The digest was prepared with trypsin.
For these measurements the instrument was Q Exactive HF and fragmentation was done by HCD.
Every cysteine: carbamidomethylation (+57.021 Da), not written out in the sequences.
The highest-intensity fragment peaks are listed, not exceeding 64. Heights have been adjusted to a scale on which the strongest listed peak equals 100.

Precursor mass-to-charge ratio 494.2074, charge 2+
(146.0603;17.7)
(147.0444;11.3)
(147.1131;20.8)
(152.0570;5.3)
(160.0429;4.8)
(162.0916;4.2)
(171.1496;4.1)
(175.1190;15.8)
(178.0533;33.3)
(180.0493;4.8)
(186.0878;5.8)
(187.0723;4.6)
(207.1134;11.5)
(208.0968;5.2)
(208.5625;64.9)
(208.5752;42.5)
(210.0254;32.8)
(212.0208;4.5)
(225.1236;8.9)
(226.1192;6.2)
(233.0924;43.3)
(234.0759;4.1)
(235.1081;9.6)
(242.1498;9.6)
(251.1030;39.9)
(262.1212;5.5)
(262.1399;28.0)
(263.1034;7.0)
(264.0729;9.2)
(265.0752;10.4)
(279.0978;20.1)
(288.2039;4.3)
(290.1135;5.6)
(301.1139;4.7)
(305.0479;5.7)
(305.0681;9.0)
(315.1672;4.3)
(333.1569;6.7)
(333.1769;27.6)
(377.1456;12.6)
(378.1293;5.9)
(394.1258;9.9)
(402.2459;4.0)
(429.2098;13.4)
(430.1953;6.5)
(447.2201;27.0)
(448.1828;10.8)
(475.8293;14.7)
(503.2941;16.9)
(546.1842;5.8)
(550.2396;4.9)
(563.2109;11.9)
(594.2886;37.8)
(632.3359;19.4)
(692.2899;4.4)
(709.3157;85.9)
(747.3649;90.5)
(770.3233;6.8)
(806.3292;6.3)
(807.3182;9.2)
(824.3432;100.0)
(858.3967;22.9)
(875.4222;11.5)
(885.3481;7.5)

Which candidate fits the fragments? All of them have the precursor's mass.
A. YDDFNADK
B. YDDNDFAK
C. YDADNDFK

Answer: A

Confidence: very high
Fragment matches:
ion	m/z
y7	824.3432
y6	709.3157
a2	251.1030
y5	594.2886
y2	262.1399
y3	333.1769
y4	447.2201
y1	147.1131
b2	279.0978
y4-H2O	429.2098
int. DFN	377.1456
int. DFNA	448.1828
b3	394.1258
y7-NH3	807.3182
int. FNA	333.1569
y4-NH3	430.1953
y7-H2O	806.3292
int. DDF	378.1293
int. NAD	301.1139
y6-NH3	692.2899
y3-H2O	315.1672